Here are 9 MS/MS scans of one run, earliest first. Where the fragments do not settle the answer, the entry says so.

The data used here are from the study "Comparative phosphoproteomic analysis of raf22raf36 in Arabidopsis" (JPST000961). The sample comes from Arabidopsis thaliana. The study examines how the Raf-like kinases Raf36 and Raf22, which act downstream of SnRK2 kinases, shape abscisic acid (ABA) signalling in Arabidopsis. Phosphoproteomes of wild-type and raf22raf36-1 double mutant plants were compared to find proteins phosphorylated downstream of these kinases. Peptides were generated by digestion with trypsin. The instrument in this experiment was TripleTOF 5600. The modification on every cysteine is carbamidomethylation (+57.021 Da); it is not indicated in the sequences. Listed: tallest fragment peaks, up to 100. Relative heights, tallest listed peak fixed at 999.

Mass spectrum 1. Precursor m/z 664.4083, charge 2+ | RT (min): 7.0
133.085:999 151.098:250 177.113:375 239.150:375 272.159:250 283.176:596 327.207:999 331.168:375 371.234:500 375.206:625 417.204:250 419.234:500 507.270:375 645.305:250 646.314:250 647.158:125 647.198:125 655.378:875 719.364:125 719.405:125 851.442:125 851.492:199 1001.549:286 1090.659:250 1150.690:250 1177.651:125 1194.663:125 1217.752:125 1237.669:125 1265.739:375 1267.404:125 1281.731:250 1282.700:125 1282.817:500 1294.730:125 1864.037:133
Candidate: no reliable match

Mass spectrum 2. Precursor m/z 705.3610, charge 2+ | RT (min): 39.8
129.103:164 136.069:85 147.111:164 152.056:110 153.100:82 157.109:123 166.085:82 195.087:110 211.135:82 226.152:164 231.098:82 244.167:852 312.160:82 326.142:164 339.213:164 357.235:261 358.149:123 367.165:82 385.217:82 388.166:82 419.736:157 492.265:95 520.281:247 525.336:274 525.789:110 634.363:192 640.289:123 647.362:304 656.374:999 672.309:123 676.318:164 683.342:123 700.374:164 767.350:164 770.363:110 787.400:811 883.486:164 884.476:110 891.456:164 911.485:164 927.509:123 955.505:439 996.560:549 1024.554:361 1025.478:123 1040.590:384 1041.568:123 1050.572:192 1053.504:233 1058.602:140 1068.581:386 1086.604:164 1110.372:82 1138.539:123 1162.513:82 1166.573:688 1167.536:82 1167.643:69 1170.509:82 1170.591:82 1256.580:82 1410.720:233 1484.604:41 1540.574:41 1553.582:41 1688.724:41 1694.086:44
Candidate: unidentified

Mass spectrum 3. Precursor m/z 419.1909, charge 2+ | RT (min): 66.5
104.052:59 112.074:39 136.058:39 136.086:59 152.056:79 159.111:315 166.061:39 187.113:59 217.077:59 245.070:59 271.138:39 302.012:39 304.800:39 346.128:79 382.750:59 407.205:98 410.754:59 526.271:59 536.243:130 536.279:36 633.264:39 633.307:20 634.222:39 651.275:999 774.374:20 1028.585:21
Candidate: SVDETMR 0.65
Assignments: 104.052: imm M, 159.111: a2, 407.205: y3, 536.243: y4, 633.264: y5-H2O, 651.275: y5

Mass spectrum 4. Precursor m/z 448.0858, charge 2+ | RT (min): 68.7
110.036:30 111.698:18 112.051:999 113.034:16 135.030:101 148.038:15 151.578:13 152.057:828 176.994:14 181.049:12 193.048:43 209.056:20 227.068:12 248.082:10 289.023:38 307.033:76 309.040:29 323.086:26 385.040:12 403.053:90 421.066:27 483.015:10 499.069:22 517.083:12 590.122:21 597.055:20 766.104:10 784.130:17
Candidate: no confident match

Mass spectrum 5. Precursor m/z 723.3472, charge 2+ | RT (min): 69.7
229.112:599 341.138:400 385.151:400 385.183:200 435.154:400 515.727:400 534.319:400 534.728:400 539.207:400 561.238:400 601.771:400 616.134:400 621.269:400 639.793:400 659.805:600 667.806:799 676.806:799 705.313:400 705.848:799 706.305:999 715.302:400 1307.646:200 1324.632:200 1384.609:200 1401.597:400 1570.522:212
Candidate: no reliable match

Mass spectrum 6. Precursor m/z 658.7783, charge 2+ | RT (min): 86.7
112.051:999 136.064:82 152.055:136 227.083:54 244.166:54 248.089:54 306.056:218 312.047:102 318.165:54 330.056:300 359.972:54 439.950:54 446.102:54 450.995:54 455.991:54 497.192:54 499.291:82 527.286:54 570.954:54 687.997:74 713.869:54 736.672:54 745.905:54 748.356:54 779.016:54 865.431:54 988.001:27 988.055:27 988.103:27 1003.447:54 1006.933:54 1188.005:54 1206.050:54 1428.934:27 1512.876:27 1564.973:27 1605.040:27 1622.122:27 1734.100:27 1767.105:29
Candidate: no reliable match

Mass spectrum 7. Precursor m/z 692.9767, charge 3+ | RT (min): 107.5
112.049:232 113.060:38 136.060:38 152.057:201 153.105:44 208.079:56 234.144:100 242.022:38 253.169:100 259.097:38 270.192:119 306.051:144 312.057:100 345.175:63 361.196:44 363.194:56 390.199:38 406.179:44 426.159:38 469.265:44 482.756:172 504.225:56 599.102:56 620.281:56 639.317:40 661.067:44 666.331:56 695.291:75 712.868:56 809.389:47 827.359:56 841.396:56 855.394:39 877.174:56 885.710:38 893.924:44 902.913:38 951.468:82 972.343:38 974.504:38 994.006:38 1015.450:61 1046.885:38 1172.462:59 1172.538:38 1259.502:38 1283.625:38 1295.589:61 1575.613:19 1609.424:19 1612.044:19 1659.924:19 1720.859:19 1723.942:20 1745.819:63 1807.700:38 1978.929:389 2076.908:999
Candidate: IRPAGS[Phospho]REDM[Oxidation]TFGAEESK 0.70
Assignments: 234.144: y2, 253.169: b2-NH3, 270.192: b2, 345.175: y3-H2O, 363.194: y3, 482.756: b9-H3PO4++, 620.281: y6, 1015.450: y9, 1259.502: y11, 1745.819: b16-H3PO4, 1807.700: y16, 2076.908: parent

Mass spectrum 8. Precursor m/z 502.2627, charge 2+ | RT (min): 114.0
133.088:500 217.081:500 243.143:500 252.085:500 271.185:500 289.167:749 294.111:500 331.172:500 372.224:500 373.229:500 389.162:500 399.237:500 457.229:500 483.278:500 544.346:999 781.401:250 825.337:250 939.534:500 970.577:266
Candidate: unknown

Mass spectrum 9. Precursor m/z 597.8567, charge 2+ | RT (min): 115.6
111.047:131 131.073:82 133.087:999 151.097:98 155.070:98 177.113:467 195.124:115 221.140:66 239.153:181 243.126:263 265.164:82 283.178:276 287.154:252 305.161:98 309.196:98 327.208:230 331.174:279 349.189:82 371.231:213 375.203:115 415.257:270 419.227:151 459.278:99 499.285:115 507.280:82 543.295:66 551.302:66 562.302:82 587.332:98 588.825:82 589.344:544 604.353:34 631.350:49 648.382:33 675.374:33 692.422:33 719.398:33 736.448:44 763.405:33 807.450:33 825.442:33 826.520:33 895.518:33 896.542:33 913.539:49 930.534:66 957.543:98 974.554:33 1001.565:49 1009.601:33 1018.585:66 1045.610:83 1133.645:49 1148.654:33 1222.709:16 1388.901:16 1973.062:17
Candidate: unassigned